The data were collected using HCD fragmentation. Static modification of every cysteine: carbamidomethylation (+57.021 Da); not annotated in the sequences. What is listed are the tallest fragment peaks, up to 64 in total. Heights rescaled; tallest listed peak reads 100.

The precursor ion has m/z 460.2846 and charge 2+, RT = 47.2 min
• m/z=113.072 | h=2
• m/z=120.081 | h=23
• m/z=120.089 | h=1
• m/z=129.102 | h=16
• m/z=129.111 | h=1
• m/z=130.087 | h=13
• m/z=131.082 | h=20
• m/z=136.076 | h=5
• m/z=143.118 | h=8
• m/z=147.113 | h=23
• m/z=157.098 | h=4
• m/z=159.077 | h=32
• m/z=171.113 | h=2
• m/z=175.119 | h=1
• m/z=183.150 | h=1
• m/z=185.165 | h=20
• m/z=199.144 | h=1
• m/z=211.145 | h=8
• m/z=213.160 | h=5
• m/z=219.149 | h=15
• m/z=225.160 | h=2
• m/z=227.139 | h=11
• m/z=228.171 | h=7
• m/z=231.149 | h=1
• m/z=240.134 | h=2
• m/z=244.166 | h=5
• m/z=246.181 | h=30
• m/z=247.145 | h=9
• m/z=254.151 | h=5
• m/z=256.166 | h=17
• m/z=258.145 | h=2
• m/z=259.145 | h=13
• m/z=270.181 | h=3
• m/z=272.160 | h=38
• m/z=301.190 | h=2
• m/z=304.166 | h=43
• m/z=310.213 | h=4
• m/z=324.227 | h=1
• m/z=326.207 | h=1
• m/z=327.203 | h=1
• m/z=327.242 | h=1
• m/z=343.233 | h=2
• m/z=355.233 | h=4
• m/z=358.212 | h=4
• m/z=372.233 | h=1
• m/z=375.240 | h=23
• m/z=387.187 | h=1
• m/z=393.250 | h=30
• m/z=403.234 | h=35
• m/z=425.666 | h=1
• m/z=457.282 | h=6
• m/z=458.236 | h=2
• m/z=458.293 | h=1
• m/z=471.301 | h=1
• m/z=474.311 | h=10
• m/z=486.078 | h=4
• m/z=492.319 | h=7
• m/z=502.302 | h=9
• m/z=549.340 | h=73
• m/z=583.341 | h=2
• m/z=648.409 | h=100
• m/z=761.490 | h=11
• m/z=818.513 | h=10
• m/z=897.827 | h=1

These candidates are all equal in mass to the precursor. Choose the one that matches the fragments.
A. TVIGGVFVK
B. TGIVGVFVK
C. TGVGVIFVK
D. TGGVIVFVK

The answer is B, TGIVGVFVK. Matched b and y ion counts: 6 for A, 10 for B, 7 for C and 7 for D.

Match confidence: 99%
Annotation:
120.081	imm. F
129.102	y1-H2O
130.087	y1-NH3
131.082	a2
143.118	GI-CO internal
147.113	y1
157.098	VG internal
159.077	b2
171.113	GI internal
185.165	IV-CO internal
213.160	IV internal
219.149	VF-CO internal
228.171	y2-H2O
244.166	a3
246.181	y2
247.145	VF internal
254.151	b3-H2O
256.166	VGV internal
270.181	GIV internal
272.160	b3
304.166	GVF internal
327.203	GIVG internal
375.240	y3-H2O
393.250	y3
403.234	VGVF internal
474.311	y4-H2O
492.319	y4
549.340	y5
648.409	y6
761.490	y7
818.513	y8